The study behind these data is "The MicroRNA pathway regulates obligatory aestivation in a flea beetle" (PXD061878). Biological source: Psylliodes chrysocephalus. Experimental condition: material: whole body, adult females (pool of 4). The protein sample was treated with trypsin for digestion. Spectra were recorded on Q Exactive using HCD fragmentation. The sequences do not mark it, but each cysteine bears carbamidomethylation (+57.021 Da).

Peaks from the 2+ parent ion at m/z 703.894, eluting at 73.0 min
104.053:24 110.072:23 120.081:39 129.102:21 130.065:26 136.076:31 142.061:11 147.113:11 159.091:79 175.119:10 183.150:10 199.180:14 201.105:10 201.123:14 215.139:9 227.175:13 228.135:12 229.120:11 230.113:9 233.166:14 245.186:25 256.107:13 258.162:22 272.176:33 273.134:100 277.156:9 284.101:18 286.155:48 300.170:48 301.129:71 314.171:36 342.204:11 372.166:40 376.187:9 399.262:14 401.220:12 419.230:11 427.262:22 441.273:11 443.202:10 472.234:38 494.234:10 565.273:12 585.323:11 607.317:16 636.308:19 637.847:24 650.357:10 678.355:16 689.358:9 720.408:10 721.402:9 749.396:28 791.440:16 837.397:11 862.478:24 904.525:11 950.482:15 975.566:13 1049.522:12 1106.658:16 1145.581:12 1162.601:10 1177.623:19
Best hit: NWAALNEHIILL [possible]
Annotated peaks:
104.053 24 ?
110.072 23 imm(H)
120.081 39 ?
129.102 21 ?
130.065 26 ?
136.076 31 ?
142.061 11 ?
147.113 11 ?
159.091 79 imm(W)
175.119 10 ?
183.150 10 ?
199.180 14 ?
201.105 10 ?
201.123 14 ?
215.139 9 ?
227.175 13 y2-H2O
228.135 12 ?
229.120 11 ?
230.113 9 ?
233.166 14 ?
245.186 25 y2
256.107 13 ?
258.162 22 ?
272.176 33 ?
273.134 100 a2
277.156 9 ?
284.101 18 b2-NH3
286.155 48 ?
300.170 48 ?
301.129 71 b2
314.171 36 ?
342.204 11 ?
372.166 40 b3
376.187 9 ?
399.262 14 ?
401.220 12 ?
419.230 11 ?
427.262 22 ?
441.273 11 ?
443.202 10 b4
472.234 38 ?
494.234 10 internal LNEH
565.273 12 ?
585.323 11 ?
607.317 16 ?
636.308 19 ?
637.847 24 ?
650.357 10 ?
678.355 16 ?
689.358 9 ?
720.408 10 ?
721.402 9 ?
749.396 28 ?
791.440 16 ?
837.397 11 ?
862.478 24 ?
904.525 11 ?
950.482 15 ?
975.566 13 ?
1049.522 12 b9
1106.658 16 y10
1145.581 12 b10-NH3
1162.601 10 b10
1177.623 19 ?